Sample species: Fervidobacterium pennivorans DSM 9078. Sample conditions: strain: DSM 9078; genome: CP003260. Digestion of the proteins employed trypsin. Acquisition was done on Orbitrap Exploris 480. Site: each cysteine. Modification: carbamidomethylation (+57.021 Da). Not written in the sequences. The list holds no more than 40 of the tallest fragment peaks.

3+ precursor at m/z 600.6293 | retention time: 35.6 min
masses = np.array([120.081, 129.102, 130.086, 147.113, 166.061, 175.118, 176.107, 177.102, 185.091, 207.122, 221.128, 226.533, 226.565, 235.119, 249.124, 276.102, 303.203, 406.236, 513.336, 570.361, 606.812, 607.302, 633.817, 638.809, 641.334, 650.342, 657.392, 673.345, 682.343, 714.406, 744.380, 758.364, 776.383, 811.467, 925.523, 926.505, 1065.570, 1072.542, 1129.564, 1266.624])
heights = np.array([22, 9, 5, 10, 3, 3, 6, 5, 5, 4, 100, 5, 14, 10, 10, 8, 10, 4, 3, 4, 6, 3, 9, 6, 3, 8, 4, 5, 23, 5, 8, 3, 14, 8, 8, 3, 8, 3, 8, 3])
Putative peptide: TFSTPHGM[+15.9949]GGPGSGPIGVK (0.99)
Precursor error: -0.6 ppm
Share of listed intensity explained: 76%
Bond coverage: 11 of 18
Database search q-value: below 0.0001
Taxon: Fervidobacterium pennivorans
Observed mass: 1798.866 Da
Labelled peaks: 120.081 = imm. F, 129.102 = y1-H2O, 130.086 = y1-NH3, 147.113 = y1, 207.122 = PH-CO internal, 221.128 = a2, 235.119 = PH internal, 249.124 = b2, 303.203 = y3, 406.236 = y9^2+, 513.336 = y5, 570.361 = y6, 633.817 = y14^2+, 650.342 = y15-CH4SO^2+, 657.392 = y7, 682.343 = y15^2+, 744.380 = y17-CH4SO^2+, 776.383 = y17^2+, 811.467 = y9, 1065.570 = y13-CH4SO, 1072.542 = y12, 1129.564 = y13, 1266.624 = y14